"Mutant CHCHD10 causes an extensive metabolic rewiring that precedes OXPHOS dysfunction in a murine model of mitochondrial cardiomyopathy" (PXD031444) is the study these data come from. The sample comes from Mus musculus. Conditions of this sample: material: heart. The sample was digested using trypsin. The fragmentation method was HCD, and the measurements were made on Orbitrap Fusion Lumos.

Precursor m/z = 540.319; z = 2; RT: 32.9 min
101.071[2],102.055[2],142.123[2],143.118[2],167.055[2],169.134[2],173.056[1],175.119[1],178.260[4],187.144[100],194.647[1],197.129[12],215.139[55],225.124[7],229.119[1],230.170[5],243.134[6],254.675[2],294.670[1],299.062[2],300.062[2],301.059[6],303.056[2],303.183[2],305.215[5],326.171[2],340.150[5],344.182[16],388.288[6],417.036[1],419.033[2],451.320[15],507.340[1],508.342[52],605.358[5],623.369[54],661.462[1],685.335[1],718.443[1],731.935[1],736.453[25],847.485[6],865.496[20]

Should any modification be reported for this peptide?
Yes. The peptide carries the following: a TMTpro tag on K7.

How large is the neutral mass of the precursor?
It comes to 1078.623 Da, via (m/z − 1.00728) × 2.

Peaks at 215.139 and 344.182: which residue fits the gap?
Observed 129.043, residue mass 129.043, matched to glutamate (E).

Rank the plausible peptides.
TIELDGK[+304.2071] (almost certain)

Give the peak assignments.
102.055 imm(E); 173.056 internal DG; 187.144 a2; 197.129 b2-H2O; 215.139 b2; 225.124 internal IE-H2O; 229.119 internal LD; 243.134 internal IE; 305.215 intact tag; 326.171 b3-H2O; 344.182 b3; 451.320 y1; 508.342 y2; 605.358 y3-H2O; 623.369 y3; 718.443 y4-H2O; 736.453 y4; 847.485 y5-H2O; 865.496 y5

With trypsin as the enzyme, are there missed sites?
The peptide contains none.

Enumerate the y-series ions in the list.
y1, y2, y3, y4 and y5.

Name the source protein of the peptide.
Ras-related protein Rab-8A (Rab8a, P55258), residues 49 to 55; the same sequence is also encoded elsewhere (other genes: 5).

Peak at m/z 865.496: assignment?
The identity of the m/z 865.496 peak is y5: the last 5 residues (ELDGK), charge 1+.